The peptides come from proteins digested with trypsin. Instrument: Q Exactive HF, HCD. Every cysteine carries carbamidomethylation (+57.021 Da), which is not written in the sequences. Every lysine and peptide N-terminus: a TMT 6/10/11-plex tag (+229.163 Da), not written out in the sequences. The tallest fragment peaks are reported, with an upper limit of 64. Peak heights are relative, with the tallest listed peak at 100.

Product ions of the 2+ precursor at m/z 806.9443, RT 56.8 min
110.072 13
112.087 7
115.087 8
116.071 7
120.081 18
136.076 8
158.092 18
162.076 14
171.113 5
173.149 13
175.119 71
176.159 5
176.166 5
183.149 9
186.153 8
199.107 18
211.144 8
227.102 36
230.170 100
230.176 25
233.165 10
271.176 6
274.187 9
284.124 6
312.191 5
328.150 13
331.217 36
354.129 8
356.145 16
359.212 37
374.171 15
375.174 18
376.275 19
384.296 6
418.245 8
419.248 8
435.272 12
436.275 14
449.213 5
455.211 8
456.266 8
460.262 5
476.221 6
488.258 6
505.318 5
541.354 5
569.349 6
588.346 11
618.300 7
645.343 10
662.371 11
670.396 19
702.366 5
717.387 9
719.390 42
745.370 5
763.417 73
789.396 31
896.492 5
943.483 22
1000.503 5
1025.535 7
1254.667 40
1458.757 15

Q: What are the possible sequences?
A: EPLTPEEVQSVR
Reliability: near certain, 99%

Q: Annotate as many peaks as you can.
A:
230.170,intact tag
175.119,y1
1254.667,y11
359.212,b1
331.217,a1
943.483,y8
670.396,b4
158.092,y1-NH3
356.145,internal PEE
328.150,internal TPE
588.346,y5
717.387,y6
274.187,y2
456.266,b2
455.211,internal PEEV
112.087,imm. R-NH3
1025.535,b7
569.349,b3
312.191,internal PLT
541.354,a3
896.492,b6

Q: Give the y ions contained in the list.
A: y1, y2, y5, y6, y8 and y11.

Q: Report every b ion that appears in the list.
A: b1, b2, b3, b4, b6 and b7.

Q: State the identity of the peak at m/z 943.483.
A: m/z 943.483, ion y8, the last 8 residues (PEEVQSVR), charge 1+.

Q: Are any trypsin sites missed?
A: Zero missed sites.